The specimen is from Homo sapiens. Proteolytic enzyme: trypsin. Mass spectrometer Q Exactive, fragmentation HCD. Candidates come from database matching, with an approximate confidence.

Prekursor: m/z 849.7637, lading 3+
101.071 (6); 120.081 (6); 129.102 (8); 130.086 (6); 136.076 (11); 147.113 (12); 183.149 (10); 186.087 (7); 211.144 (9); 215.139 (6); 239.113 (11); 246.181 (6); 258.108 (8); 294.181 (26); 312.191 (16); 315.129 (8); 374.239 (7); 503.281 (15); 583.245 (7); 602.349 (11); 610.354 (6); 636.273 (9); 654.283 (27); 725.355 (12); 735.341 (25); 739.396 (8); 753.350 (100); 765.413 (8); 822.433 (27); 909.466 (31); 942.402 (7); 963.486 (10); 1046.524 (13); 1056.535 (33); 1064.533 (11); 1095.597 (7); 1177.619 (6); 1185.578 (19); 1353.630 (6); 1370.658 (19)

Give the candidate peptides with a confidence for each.
THTQDAVPLTLGQEFSGYVQ[+0.9840]QVK (prob. 0.90) or THTQDAVPLTLGQEFSGYVQQ[+0.9840]VK (prob. 0.10)

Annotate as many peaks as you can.
101.071 [imm Q], 120.081 [imm F], 129.102 [y1-H2O], 130.086 [y1-NH3], 136.076 [imm Y], 147.113 [y1], 183.149 [internal-PL-CO], 186.087 [internal-GQ], 211.144 [internal-PL], 215.139 [internal-LT], 239.113 [b2], 246.181 [y2], 258.108 [internal-QE], 294.181 [internal-PLT-H2O], 312.191 [internal-PLT], 315.129 [internal-QDA], 374.239 [y3], 503.281 [y4], 583.245 [b5], 602.349 [y5], 610.354 [internal-PLTLGQ], 636.273 [b6-H2O], 654.283 [b6], 725.355 [a7], 735.341 [b7-H2O], 753.350 [b7], 765.413 [y6], 822.433 [y7], 909.466 [y8], 963.486 [b9], 1046.524 [b10-H2O], 1056.535 [y9], 1064.533 [b10], 1177.619 [b11], 1185.578 [y10], 1353.630 [y12-NH3], 1370.658 [y12]

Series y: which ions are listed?
y1, y2, y3, y4, y5, y6, y7, y8, y9, y10 and y12.

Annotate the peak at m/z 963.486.
The peak at m/z 963.486 is assigned to b9, which represents the first 9 residues (THTQDAVPL), charge 1+.

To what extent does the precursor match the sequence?
By calculation the m/z is 849.7624, which means an error of +1.6 ppm.

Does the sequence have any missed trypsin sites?
None.